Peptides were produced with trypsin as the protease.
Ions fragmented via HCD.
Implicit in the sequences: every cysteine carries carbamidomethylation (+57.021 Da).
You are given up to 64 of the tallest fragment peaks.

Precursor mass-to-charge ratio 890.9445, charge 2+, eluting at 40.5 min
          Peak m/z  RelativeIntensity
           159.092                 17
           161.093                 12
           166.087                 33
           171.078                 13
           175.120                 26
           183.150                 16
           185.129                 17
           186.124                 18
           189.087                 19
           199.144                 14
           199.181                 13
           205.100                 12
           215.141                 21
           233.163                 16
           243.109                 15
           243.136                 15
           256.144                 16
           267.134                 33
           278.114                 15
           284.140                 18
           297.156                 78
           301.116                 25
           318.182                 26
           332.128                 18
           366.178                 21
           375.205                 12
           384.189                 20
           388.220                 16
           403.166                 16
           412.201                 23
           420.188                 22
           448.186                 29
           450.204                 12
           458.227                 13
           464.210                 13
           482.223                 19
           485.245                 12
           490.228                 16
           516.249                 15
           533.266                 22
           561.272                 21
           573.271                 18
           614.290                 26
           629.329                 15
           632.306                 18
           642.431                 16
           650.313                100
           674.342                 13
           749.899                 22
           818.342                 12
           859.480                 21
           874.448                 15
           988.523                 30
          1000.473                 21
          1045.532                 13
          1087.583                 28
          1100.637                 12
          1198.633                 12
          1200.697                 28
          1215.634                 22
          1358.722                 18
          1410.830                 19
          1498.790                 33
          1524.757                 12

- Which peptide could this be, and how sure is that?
  ADNFLLENTLPAQSTF [0.99]

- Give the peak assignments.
  - y1, 166.09
- y2, 267.13
- PAQ internal, 297.16
- b3, 301.12
- NFL internal, 375.21
- PAQS internal, 384.19
- a4, 420.19
- b4, 448.19
- LENT internal, 458.23
- y4-H2O, 464.21
- y4, 482.22
- DNFL internal, 490.23
- b5, 561.27
- y6-H2O, 632.31
- y6, 650.31
- b6, 674.34
- b9-H2O, 1000.47

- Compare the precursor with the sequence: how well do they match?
  Calculated m/z: 890.9412; error: +3.7 ppm.